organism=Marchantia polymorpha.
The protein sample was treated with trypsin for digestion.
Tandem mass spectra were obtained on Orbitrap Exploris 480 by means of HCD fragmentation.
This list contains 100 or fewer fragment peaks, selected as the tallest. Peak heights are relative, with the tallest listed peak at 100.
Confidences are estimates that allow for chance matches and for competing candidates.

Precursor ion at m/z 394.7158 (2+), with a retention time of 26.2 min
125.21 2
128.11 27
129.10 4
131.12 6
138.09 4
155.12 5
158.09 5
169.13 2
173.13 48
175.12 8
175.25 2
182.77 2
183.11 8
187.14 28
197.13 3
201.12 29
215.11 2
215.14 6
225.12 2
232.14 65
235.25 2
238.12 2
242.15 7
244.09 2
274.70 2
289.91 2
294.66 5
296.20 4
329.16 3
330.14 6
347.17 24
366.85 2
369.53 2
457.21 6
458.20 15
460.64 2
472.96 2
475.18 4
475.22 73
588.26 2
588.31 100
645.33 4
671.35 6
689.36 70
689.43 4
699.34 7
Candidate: VTIQDGR
Confidence in the match: 0.50
Not ruled out: VTLQDGR 0.50
The sequence fits with Ile and with Leu.
Neutral mass: 787.417 Da
Peaks accounted for for the first candidate:
y1: 175.12
y2: 232.14
y3: 347.17
y4: 475.22
y4++: 238.12
y5: 588.31
y5++: 294.66
y6: 689.36
b2: 201.12
y1-NH3: 158.09
y2-NH3: 215.11
y3-H2O: 329.16
y3-NH3: 330.14
y4-H2O: 457.21
y4-NH3: 458.20
y6-H2O: 671.35
b2-H2O: 183.11
b3-H2O: 296.20
a2: 173.13
TI-CO internal: 187.14
TI-H2O internal: 197.13
TI internal: 215.14
IQ internal: 242.15
QD internal: 244.09